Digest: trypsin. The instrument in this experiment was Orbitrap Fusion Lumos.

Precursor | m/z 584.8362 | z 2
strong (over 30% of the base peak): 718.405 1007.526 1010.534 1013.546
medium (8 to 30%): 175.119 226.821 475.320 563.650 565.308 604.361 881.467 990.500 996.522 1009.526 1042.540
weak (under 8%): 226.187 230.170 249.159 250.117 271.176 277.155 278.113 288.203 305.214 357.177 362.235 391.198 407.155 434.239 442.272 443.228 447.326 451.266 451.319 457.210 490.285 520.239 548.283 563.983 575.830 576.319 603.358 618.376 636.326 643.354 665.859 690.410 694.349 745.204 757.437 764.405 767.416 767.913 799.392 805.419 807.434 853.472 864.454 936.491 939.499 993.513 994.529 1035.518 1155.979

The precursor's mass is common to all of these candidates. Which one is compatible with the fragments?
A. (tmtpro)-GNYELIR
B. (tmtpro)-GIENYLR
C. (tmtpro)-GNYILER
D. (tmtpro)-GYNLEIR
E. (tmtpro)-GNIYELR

Best fit: B
Per candidate, the matched b and y ions number 5 for A, 11 for B, 3 for C, 5 for D and 5 for E.

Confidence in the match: high, 99%
Fragment ions: 175.119 y1 | 271.176 y2-NH3 | 288.203 y2 | 305.214 cleaved tag | 357.177 int. IEN | 362.235 b1 | 391.198 int. NYL | 407.155 int. ENY | 434.239 y3-NH3 | 447.326 a2 | 451.266 y3 | 475.320 b2 | 520.239 int. IENY | 548.283 y4-NH3 | 565.308 y4 | 575.830 precursor-H2O^2 | 576.319 precursor-NH3^2 | 604.361 b3 | 690.410 a4 | 694.349 y5 | 718.405 b4 | 807.434 y6 | 853.472 a5 | 881.467 b5